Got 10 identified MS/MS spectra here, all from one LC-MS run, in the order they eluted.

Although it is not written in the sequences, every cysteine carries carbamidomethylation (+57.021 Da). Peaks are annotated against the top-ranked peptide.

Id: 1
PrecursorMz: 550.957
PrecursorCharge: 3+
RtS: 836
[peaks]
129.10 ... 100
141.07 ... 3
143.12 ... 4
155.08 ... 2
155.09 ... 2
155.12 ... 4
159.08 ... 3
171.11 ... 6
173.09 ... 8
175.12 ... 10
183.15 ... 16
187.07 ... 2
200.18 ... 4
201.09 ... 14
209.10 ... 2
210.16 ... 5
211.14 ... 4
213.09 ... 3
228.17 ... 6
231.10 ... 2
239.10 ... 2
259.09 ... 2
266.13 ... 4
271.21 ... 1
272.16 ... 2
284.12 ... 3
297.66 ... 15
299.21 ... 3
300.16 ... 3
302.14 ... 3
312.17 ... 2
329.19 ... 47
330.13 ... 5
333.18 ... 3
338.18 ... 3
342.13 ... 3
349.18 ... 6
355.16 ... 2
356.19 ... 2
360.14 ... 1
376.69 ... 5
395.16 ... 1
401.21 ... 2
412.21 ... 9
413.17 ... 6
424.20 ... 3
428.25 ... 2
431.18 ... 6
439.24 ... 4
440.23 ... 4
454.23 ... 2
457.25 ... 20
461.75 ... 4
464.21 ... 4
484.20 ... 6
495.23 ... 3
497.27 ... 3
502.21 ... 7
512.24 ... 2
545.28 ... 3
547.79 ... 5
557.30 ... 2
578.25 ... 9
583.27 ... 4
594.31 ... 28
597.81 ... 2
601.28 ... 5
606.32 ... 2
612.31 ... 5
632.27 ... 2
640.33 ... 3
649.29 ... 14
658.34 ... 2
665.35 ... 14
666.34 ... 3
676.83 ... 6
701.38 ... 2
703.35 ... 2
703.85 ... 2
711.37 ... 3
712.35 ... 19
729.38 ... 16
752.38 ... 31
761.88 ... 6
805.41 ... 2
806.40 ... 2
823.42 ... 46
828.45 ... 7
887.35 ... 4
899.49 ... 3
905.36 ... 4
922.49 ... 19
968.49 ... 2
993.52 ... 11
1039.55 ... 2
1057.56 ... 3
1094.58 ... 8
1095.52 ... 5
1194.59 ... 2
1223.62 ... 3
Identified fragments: 175.12 [y(1) +R]; 329.19 [y(3) +PG]; 457.25 [y(4) +Q]; 594.31 [y(5) +H]; 297.66 [y(5)^2]; 665.35 [y(6) +A]; 333.18 [y(6)^2]; 752.38 [y(7) +S]; 376.69 [y(7)^2]; 823.42 [y(8) +A]; 412.21 [y(8)^2]; 922.49 [y(9) +V]; 461.75 [y(9)^2]; 993.52 [y(10) +A]; 497.27 [y(10)^2]; 1094.58 [y(11) +T]; 547.79 [y(11)^2]; 1223.62 [y(12) +E]; 612.31 [y(12)^2]; 676.83 [y(13)^2 +E]; 712.35 [y(14)^2 +A]; 761.88 [y(15)^2 +V]; 228.17 [b(2) +KV]; 299.21 [b(3) +A]; 428.25 [b(4) +E]; 557.30 [b(5) +E]; 658.34 [b(6) +T]; 729.38 [b(7) +A]; 828.45 [b(8) +V]; 899.49 [b(9) +A]; 1057.56 [b(11) +SA]; 597.81 [b(12)^2 +H]; 312.17 [y(3)-NH3]; 439.24 [y(4)-H2O]; 440.23 [y(4)-NH3]; 805.41 [y(8)-H2O]; 806.40 [y(8)-NH3]; 703.35 [y(14)-H2O^2]; 210.16 [b(2)-H2O]; 211.14 [b(2)-NH3]; 640.33 [b(6)-H2O]; 711.37 [b(7)-H2O]; 356.19 [b(7)-H2O^2]; 1039.55 [b(11)-H2O]; 200.18 [a(2)]; 271.21 [a(3)]; 701.38 [a(7)]; 545.28 [p-NH3^3]; 141.07 [internal-AS-H2O]; 143.12 [internal-VA-CO]; 155.08 [internal-PG]; 159.08 [internal-AS]; 171.11 [internal-VA]; 173.09 [internal-TA]; 201.09 [internal-AE]; 209.10 [internal-AH]; 213.09 [internal-ET-H2O]; 231.10 [internal-ET]; 259.09 [internal-EE]; 266.13 [internal-HQ]; 272.16 [internal-TAV]; 284.12 [internal-ETA-H2O]; 300.16 [internal-VAE]; 302.14 [internal-ETA]; 330.13 [internal-AEE]; 342.13 [internal-EET-H2O]; 360.14 [internal-EET]; 401.21 [internal-ETAV]; 424.20 [internal-SAHQ]; 431.18 [internal-AEET]; 703.85 [y(14)-H2O^2 iso1]
Best hit: KVAEETAVASAHQPGR
Probability: 99%
PTMs: none | Calculated mass: 1649.8485 Da | Bonds covered: 14 of 15 | Precursor neutral mass: 1649.849 Da

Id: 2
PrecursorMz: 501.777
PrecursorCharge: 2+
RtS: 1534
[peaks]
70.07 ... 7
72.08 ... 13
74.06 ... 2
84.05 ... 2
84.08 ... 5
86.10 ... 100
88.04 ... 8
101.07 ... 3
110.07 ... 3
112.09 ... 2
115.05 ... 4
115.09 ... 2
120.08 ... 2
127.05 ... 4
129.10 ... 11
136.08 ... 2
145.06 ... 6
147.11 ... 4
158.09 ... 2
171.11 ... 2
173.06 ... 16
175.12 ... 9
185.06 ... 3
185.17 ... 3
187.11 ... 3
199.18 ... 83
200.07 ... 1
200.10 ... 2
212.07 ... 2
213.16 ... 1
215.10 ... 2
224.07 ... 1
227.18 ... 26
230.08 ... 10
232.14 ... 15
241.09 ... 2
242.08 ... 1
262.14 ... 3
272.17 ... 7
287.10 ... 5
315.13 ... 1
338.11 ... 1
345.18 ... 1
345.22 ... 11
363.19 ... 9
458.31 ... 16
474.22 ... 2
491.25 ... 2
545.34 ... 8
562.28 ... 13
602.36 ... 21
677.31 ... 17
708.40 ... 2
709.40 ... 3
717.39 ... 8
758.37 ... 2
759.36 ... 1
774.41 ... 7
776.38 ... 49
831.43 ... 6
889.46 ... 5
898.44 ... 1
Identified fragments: 147.11 [y(1) +K]; 262.14 [y(2) +D]; 363.19 [y(3) +T]; 491.25 [y(4) +Q]; 562.28 [y(5) +A]; 677.31 [y(6) +D]; 776.38 [y(7) +V]; 889.46 [y(8) +I]; 227.18 [b(2) +LI]; 129.10 [y(1)-H2O]; 474.22 [y(4)-NH3]; 758.37 [y(7)-H2O]; 759.36 [y(7)-NH3]; 199.18 [a(2)]; 185.17 [internal-IV-CO]; 187.11 [internal-VD-CO]; 200.10 [internal-AQ]; 213.16 [internal-IV]; 215.10 [internal-VD]; 315.13 [internal-DAQ]; 72.08 [immonium V]; 74.06 [immonium T]; 84.05 [immonium Q-NH3]; 84.08 [immonium K-NH3]; 86.10 [immonium L/I]; 88.04 [immonium D]; 101.07 [immonium Q]
Best hit: LIVDAQTDK
Probability: 99%
PTMs: none | Calculated mass: 1001.5393 Da | Bonds covered: 8 of 8 | Precursor neutral mass: 1001.539 Da

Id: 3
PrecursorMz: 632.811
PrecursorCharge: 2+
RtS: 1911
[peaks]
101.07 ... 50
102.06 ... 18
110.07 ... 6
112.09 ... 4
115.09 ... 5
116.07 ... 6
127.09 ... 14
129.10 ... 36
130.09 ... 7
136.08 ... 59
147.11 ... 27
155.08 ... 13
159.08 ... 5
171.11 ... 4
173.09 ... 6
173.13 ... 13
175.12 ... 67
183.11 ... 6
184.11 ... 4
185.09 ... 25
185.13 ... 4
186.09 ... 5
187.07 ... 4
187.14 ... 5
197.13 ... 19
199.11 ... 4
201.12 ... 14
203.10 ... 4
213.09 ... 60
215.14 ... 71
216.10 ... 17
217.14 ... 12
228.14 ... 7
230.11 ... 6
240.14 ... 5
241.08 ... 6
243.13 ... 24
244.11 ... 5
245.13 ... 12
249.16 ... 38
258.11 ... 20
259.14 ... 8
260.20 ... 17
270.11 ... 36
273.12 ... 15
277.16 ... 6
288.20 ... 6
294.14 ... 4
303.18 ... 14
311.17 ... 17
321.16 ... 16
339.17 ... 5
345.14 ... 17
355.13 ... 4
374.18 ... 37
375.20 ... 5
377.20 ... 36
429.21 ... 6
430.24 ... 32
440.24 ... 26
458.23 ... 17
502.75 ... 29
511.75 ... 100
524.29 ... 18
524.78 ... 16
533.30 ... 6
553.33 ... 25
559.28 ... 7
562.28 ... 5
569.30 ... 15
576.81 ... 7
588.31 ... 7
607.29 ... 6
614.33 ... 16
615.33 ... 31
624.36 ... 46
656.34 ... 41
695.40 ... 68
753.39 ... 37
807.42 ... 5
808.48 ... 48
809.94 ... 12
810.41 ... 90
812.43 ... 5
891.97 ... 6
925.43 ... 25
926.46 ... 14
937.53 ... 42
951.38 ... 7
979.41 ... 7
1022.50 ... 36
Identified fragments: 175.12 [y(1) +R]; 430.24 [y(4) +GPT]; 559.28 [y(5) +E]; 656.34 [y(6) +P]; 753.39 [y(7) +P]; 377.20 [y(7)^2]; 810.41 [y(8) +G]; 925.43 [y(9) +D]; 1022.50 [y(10) +P]; 511.75 [y(10)^2]; 243.13 [b(2) +EL]; 259.14 [y(2)-NH3]; 502.75 [y(10)-H2O^2]; 102.06 [a(1)]; 215.14 [a(2)]; 270.11 [internal-PDG]; 112.09 [immonium R-NH3]
Best hit: ELPDGPPEGPTR
Probability: 99%
PTMs: none | Calculated mass: 1263.6095 Da | Bonds covered: 8 of 11 | Precursor neutral mass: 1263.607 Da
Probably mixed in: LSQELAALHQR (2+), giving 201.12 [b(2)]; 303.18 [y(2)]; 440.24 [y(3)]; 458.23 [b(4)]; 553.33 [y(4)]; 624.36 [y(5)]; 695.40 [y(6)]; 808.48 [y(7)]; 937.53 [y(8)]

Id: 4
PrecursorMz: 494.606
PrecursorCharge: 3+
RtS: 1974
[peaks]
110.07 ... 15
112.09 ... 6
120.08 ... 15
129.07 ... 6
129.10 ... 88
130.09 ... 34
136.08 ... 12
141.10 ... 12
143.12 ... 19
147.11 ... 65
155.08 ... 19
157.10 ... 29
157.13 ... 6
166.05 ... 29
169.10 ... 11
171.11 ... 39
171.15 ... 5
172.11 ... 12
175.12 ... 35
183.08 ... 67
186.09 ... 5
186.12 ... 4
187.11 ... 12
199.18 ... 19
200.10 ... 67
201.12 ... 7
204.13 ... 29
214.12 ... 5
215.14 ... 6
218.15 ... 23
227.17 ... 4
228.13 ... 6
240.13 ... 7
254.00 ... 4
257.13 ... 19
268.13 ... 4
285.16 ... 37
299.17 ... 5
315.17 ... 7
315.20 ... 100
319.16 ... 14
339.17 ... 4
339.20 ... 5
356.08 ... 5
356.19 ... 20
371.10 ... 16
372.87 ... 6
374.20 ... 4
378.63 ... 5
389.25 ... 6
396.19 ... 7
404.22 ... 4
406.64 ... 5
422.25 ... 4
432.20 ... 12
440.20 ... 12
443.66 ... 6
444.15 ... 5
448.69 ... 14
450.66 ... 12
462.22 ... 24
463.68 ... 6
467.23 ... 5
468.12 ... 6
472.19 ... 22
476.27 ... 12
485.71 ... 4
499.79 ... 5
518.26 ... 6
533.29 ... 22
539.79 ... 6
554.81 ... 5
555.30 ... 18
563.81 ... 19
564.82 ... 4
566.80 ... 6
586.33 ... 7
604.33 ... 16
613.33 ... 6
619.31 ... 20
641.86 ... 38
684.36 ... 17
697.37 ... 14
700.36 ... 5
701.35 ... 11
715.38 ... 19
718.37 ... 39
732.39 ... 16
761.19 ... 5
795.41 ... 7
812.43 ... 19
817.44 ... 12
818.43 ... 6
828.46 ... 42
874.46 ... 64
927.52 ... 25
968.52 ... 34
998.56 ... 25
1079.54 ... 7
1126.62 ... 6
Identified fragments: 147.11 [y(1) +K]; 218.15 [y(2) +A]; 315.20 [y(3) +P]; 586.33 [y(5) +RD]; 715.38 [y(6) +E]; 828.46 [y(7) +I]; 927.52 [y(8) +V]; 998.56 [y(9) +A]; 499.79 [y(9)^2]; 1126.62 [y(10) +Q]; 563.81 [y(10)^2]; 641.86 [y(12)^2 +GV]; 200.10 [b(2) +AQ]; 257.13 [b(3) +G]; 356.19 [b(4) +V]; 129.10 [y(1)-H2O]; 130.09 [y(1)-NH3]; 201.12 [y(2)-NH3]; 285.16 [y(5)-NH3^2]; 554.81 [y(10)-H2O^2]; 183.08 [b(2)-NH3]; 339.17 [b(4)-NH3]; 467.23 [b(5)-NH3]; 172.11 [a(2)]; 141.10 [internal-PA-CO]; 157.10 [internal-GV]; 169.10 [internal-PA]; 186.09 [internal-QG]; 228.13 [internal-VQ]; 299.17 [internal-VQA]; 112.09 [immonium R-NH3]
Best hit: AQGVQAVIERDPAK
Probability: 99%
PTMs: none | Calculated mass: 1480.7998 Da | Bonds covered: 11 of 13 | Precursor neutral mass: 1480.796 Da
Probably mixed in: IGVNAGSLEK (2+), giving 171.11 [b(2)]; 476.27 [y(4)]; 533.29 [y(5)]; 604.33 [y(6)]; 718.37 [y(7)]; 817.44 [y(8)]; 874.46 [y(9)]

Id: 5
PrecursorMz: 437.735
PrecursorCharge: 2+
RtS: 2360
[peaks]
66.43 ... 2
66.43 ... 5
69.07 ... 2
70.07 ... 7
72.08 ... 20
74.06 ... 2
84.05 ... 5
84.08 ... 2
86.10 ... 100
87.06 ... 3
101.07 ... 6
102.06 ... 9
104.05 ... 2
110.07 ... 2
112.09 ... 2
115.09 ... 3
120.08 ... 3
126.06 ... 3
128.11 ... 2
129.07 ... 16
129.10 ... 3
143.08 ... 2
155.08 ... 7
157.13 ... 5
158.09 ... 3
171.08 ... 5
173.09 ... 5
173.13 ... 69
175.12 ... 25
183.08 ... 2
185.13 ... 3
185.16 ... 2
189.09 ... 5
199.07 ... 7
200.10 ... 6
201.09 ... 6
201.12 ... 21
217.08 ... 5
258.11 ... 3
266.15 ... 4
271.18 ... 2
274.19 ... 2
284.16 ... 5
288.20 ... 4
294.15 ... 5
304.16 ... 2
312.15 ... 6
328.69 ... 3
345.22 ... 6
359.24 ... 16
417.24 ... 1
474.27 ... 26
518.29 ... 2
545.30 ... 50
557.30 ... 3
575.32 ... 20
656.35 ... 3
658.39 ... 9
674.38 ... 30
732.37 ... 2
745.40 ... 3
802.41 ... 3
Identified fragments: 175.12 [y(1) +R]; 288.20 [y(2) +I]; 359.24 [y(3) +A]; 474.27 [y(4) +D]; 545.30 [y(5) +A]; 658.39 [y(6) +I]; 217.08 [b(2) +ES]; 158.09 [y(1)-NH3]; 271.18 [y(2)-NH3]; 199.07 [b(2)-H2O]; 312.15 [b(3)-H2O]; 102.06 [a(1)]; 189.09 [a(2)]; 157.13 [internal-IA-CO]; 173.13 [internal-SI-CO]; 185.13 [internal-IA]; 201.12 [internal-SI]; 258.11 [internal-ADA]; 84.05 [immonium E-H2O]; 86.10 [immonium L/I]; 112.09 [immonium R-NH3]
Best hit: ESIADAIR
Probability: 99%
PTMs: none | Calculated mass: 873.4556 Da | Bonds covered: 6 of 7 | Precursor neutral mass: 873.455 Da

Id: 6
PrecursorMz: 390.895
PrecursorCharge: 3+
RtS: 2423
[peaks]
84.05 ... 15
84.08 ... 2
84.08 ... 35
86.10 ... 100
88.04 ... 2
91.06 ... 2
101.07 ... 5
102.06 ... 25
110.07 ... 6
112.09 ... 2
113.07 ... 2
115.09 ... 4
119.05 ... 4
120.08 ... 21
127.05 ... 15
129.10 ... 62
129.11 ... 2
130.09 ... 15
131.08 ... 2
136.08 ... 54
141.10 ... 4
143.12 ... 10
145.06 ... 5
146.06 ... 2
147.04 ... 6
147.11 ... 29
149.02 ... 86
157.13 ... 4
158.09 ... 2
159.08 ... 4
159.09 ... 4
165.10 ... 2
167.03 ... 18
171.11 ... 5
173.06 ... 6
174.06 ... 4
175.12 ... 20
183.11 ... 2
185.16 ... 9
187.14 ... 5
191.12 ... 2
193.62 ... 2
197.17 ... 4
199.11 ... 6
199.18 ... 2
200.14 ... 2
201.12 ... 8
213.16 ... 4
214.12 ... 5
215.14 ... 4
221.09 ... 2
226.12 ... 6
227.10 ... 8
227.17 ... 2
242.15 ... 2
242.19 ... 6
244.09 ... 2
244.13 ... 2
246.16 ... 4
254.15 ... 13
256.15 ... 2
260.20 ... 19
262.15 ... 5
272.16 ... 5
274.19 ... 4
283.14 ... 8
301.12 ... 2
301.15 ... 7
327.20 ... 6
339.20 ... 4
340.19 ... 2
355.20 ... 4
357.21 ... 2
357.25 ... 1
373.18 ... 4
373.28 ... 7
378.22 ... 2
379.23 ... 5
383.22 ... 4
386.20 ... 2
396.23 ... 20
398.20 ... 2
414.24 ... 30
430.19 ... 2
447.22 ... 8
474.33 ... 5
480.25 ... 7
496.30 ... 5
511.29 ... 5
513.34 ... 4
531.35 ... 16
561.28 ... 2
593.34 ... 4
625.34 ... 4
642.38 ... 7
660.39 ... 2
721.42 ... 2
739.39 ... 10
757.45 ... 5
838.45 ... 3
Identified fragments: 147.11 [y(1) +K]; 260.20 [y(2) +L]; 373.28 [y(3) +L]; 187.14 [y(3)^2]; 474.33 [y(4) +T]; 531.35 [y(5) +G]; 660.39 [y(6) +E]; 757.45 [y(7) +P]; 379.23 [y(7)^2]; 173.06 [b(2) +GD]; 301.15 [b(3) +K]; 414.24 [b(4) +L]; 511.29 [b(5) +P]; 256.15 [b(5)^2]; 129.10 [y(1)-H2O]; 130.09 [y(1)-NH3]; 242.19 [y(2)-H2O]; 513.34 [y(5)-H2O]; 642.38 [y(6)-H2O]; 283.14 [b(3)-H2O]; 396.23 [b(4)-H2O]; 199.11 [b(4)-NH3^2]; 145.06 [a(2)]; 254.15 [internal-GTL-H2O]; 272.16 [internal-GTL]; 357.21 [internal-DKL]; 84.05 [immonium E-H2O]; 84.08 [immonium K-NH3]; 86.10 [immonium L/I]; 88.04 [immonium D]; 102.06 [immonium E]
Best hit: GDKLPEGTLLK
Probability: 99%
PTMs: none | Calculated mass: 1169.6656 Da | Bonds covered: 9 of 10 | Precursor neutral mass: 1169.663 Da

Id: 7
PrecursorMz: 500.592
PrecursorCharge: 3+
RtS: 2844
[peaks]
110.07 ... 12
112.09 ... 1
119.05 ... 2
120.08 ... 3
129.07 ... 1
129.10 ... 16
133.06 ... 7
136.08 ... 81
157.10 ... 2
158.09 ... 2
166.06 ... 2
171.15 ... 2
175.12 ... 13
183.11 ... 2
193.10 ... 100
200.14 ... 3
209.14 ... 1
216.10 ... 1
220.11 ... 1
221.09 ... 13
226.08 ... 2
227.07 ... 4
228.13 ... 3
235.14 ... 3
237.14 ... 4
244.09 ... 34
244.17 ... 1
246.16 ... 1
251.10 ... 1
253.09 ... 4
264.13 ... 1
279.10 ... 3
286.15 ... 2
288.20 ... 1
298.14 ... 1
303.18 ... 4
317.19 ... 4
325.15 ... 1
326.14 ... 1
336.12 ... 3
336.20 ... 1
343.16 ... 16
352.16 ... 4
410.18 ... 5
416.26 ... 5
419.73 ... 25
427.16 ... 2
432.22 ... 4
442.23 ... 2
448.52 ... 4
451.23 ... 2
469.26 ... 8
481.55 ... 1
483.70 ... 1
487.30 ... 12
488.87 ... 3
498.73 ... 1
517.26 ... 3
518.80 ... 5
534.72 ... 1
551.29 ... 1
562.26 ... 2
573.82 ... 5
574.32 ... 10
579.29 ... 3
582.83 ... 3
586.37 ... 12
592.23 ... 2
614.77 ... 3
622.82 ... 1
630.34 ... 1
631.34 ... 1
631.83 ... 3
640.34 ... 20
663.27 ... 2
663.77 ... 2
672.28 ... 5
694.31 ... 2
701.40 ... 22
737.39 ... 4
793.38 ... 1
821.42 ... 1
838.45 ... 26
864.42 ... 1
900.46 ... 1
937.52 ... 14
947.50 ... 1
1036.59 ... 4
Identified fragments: 175.12 [y(1) +R]; 303.18 [y(2) +Q]; 416.26 [y(3) +I]; 487.30 [y(4) +A]; 586.37 [y(5) +V]; 701.40 [y(6) +D]; 838.45 [y(7) +H]; 419.73 [y(7)^2]; 937.52 [y(8) +V]; 469.26 [y(8)^2]; 1036.59 [y(9) +V]; 518.80 [y(9)^2]; 582.83 [y(10)^2 +Q]; 640.34 [y(11)^2 +D]; 221.09 [b(2) +GY]; 336.12 [b(3) +D]; 158.09 [y(1)-NH3]; 286.15 [y(2)-NH3]; 821.42 [y(7)-NH3]; 573.82 [y(10)-H2O^2]; 574.32 [y(10)-NH3^2]; 631.34 [y(11)-H2O^2]; 631.83 [y(11)-NH3^2]; 498.73 [b(9)-NH3^2]; 193.10 [a(2)]; 200.14 [internal-QV-CO]; 209.14 [internal-VH-CO]; 216.10 [internal-DQ-CO]; 228.13 [internal-QV]; 237.14 [internal-VH]; 244.09 [internal-DQ]; 251.10 [internal-YD-CO]; 253.09 [internal-HD]; 279.10 [internal-YD]; 336.20 [internal-VVH]; 343.16 [internal-DQV]; 352.16 [internal-VHD]; 442.23 [internal-DQVV]; 451.23 [internal-VVHD]; 110.07 [immonium H]; 112.09 [immonium R-NH3]; 136.08 [immonium Y]
Best hit: GYDQVVHDVAIQR
Probability: 99%
PTMs: none | Calculated mass: 1498.7528 Da | Bonds covered: 11 of 12 | Precursor neutral mass: 1498.754 Da

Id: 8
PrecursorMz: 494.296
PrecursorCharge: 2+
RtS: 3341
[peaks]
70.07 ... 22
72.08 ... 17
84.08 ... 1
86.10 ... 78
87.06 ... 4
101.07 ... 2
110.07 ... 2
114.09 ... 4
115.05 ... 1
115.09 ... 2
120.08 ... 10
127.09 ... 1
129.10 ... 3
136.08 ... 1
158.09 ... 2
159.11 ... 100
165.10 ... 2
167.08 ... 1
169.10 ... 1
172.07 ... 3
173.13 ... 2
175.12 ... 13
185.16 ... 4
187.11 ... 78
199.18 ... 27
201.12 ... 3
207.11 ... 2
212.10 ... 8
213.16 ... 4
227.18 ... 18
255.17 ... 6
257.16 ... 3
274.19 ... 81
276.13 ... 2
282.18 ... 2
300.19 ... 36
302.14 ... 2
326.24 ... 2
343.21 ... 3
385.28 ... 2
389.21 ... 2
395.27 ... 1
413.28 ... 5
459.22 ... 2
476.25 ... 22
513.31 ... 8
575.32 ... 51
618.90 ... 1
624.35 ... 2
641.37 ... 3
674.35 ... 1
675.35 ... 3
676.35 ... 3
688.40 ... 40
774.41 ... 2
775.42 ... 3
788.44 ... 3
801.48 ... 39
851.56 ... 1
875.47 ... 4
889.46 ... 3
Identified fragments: 175.12 [y(1) +R]; 274.19 [y(2) +V]; 389.21 [y(3) +D]; 476.25 [y(4) +S]; 575.32 [y(5) +V]; 688.40 [y(6) +L]; 801.48 [y(7) +L]; 187.11 [b(2) +SV]; 300.19 [b(3) +L]; 413.28 [b(4) +L]; 158.09 [y(1)-NH3]; 257.16 [y(2)-NH3]; 459.22 [y(4)-NH3]; 169.10 [b(2)-H2O]; 282.18 [b(3)-H2O]; 395.27 [b(4)-H2O]; 159.11 [a(2)]; 385.28 [a(4)]; 185.16 [internal-VL-CO]; 199.18 [internal-LL-CO]; 213.16 [internal-VL]; 227.18 [internal-LL]; 302.14 [internal-VSD]; 326.24 [internal-VLL]; 72.08 [immonium V]; 86.10 [immonium L/I]
Best hit: SVLLVSDVR
Probability: 99%
PTMs: none | Calculated mass: 986.5760 Da | Bonds covered: 7 of 8 | Precursor neutral mass: 986.577 Da

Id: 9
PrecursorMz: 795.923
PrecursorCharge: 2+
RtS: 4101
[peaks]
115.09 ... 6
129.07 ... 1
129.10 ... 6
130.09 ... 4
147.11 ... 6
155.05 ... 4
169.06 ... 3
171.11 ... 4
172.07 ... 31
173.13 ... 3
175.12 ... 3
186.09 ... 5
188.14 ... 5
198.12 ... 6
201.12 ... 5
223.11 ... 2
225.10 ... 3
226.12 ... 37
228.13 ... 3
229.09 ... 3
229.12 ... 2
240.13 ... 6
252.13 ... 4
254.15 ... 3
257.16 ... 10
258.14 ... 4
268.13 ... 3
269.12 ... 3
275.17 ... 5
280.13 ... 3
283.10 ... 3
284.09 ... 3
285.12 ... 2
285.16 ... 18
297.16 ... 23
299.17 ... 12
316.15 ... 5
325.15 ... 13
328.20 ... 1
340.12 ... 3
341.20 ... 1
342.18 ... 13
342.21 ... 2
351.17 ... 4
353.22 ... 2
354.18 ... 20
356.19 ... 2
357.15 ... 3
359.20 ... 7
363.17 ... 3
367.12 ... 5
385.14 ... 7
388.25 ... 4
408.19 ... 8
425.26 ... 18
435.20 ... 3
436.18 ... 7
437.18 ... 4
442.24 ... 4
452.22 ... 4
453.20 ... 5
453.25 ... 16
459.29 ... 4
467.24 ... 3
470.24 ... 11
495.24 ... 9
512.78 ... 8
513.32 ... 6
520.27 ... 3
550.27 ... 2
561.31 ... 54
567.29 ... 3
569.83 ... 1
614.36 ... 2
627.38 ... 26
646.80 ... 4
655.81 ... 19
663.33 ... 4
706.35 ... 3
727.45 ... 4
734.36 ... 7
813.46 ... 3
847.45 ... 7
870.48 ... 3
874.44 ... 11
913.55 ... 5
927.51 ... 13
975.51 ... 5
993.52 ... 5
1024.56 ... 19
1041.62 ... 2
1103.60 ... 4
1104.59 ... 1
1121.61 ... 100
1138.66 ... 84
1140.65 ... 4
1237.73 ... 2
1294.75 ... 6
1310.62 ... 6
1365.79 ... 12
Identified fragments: 147.11 [y(1) +K]; 275.17 [y(2) +Q]; 388.25 [y(3) +L]; 459.29 [y(4) +A]; 627.38 [y(6) +PA]; 813.46 [y(7) +W]; 870.48 [y(8) +G]; 927.51 [y(9) +G]; 1024.56 [y(10) +P]; 512.78 [y(10)^2]; 1121.61 [y(11) +P]; 561.31 [y(11)^2]; 172.07 [b(2) +GN]; 285.16 [b(3) +L]; 342.18 [b(4) +G]; 470.24 [b(5) +Q]; 567.29 [b(6) +P]; 129.10 [y(1)-H2O]; 130.09 [y(1)-NH3]; 258.14 [y(2)-NH3]; 1104.59 [y(11)-NH3]; 155.05 [b(2)-NH3]; 268.13 [b(3)-NH3]; 325.15 [b(4)-NH3]; 452.22 [b(5)-H2O]; 257.16 [a(3)]; 442.24 [a(5)]; 171.11 [internal-LG]; 186.09 [internal-GQ]; 198.12 [internal-QP-CO]; 226.12 [internal-QP]; 228.13 [internal-NL]; 240.13 [internal-PAA]; 252.13 [internal-PPG]; 299.17 [internal-LGQ]; 353.22 [internal-PAAL]; 495.24 [internal-PPGGW]
Best hit: GNLGQPPGGWPAALQK
Probability: 99%
PTMs: none | Calculated mass: 1589.8314 Da | Bonds covered: 13 of 15 | Precursor neutral mass: 1589.831 Da

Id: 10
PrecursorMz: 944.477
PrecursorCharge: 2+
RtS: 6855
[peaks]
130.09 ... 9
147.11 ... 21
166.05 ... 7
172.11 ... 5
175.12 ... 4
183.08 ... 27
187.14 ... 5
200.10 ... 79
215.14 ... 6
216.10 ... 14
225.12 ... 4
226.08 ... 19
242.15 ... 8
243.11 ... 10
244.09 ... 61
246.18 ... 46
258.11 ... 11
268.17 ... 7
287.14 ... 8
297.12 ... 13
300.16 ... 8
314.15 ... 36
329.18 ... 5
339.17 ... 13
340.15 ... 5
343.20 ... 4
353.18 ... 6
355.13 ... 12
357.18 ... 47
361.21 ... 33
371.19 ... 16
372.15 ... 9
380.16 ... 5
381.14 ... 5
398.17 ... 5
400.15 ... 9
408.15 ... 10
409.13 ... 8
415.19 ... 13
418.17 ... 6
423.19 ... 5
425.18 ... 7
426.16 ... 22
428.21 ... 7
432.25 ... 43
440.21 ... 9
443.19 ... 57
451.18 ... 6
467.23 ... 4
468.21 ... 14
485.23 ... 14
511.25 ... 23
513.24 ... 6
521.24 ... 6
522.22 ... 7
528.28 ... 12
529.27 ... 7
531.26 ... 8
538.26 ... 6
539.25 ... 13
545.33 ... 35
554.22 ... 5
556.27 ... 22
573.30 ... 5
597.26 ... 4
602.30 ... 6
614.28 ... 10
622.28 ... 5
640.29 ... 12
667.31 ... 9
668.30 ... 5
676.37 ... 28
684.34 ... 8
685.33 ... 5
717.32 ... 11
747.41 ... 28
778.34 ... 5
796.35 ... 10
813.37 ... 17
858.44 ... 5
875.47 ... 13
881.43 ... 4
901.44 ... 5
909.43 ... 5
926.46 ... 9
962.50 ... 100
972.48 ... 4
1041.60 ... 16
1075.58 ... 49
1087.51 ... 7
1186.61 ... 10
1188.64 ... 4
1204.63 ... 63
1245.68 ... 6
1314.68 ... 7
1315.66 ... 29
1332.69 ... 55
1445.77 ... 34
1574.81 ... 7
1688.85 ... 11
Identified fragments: 147.11 [y(1) +K]; 246.18 [y(2) +V]; 361.21 [y(3) +D]; 432.25 [y(4) +A]; 545.33 [y(5) +L]; 676.37 [y(6) +M]; 747.41 [y(7) +A]; 875.47 [y(8) +Q]; 962.50 [y(9) +S]; 1075.58 [y(10) +I]; 1204.63 [y(11) +E]; 1332.69 [y(12) +Q]; 1445.77 [y(13) +L]; 1574.81 [y(14) +E]; 1688.85 [y(15) +N]; 200.10 [b(2) +AQ]; 314.15 [b(3) +N]; 443.19 [b(4) +E]; 556.27 [b(5) +L]; 813.37 [b(7) +QE]; 926.46 [b(8) +I]; 130.09 [y(1)-NH3]; 343.20 [y(3)-H2O]; 858.44 [y(8)-NH3]; 1186.61 [y(11)-H2O]; 1314.68 [y(12)-H2O]; 1315.66 [y(12)-NH3]; 183.08 [b(2)-NH3]; 297.12 [b(3)-NH3]; 425.18 [b(4)-H2O]; 426.16 [b(4)-NH3]; 538.26 [b(5)-H2O]; 539.25 [b(5)-NH3]; 667.31 [b(6)-NH3]; 796.35 [b(7)-NH3]; 909.43 [b(8)-NH3]; 172.11 [a(2)]; 415.19 [a(4)]; 528.28 [a(5)]; 216.10 [internal-SQ]; 226.08 [internal-NE-H2O]; 242.15 [internal-LQ]; 243.11 [internal-QN]; 244.09 [internal-NE]; 258.11 [internal-QE]; 287.14 [internal-SQA]; 300.16 [internal-LAD]; 329.18 [internal-ISQ]; 339.17 [internal-NEL-H2O]; 353.18 [internal-ELQ-H2O]; 357.18 [internal-NEL]; 371.19 [internal-ELQ]; 372.15 [internal-QNE]; 418.17 [internal-SQAM]; 485.23 [internal-QNEL]
Best hit: AQNELQEISQAMLADVK
Probability: 99%
PTMs: none | Calculated mass: 1886.9408 Da | Bonds covered: 15 of 16 | Precursor neutral mass: 1886.939 Da

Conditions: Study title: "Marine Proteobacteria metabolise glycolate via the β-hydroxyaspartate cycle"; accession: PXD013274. The sample was taken from Paracoccus denitrificans PD1222. Experimental condition: strain: PD1222; material: cells; time: mid-exponential phase; extract: SDS lysate, tryptic peptides (SP3). Enzyme: trypsin. The measurements were made on Q Exactive.